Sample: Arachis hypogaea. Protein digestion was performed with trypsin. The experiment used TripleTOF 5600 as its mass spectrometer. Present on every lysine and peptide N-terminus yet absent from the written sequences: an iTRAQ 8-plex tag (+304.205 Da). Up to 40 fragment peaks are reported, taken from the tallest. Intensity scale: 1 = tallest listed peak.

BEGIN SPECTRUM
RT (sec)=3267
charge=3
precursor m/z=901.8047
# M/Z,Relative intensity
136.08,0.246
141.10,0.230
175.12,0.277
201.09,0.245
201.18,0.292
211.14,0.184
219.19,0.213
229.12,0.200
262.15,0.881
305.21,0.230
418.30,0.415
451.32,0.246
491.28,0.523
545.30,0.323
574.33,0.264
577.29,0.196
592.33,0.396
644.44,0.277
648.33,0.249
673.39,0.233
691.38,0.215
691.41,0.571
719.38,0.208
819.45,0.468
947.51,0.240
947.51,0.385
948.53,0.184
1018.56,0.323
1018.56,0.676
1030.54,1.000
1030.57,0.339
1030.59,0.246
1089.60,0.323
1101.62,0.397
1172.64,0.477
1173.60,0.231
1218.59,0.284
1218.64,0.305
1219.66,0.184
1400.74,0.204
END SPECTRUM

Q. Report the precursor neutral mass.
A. First m/z − 1.00728, then × 3: 2702.392 Da.

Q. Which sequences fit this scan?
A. WTVQQAAELSIAAPTIAASLDSR - 0.99

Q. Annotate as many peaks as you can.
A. 1030.54 y10; 262.15 y2; 1018.56 b6; 691.41 b3; 491.28 b1; 1172.64 y12; 819.45 b4; 592.33 b2; 947.51 b5; 1089.60 b7; 1218.64 b8; 574.33 b2-H2O; 648.33 y6; 201.09 AE internal; 673.39 b3-H2O; 305.21 whole tag; 719.38 y7; 1400.74 b10-H2O; 229.12 LD internal; 577.29 y5

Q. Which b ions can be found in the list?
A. b1, b2, b3, b4, b5, b6, b7 and b8.

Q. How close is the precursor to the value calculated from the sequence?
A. With a calculated m/z of 901.8255, the error comes to -23.0 ppm.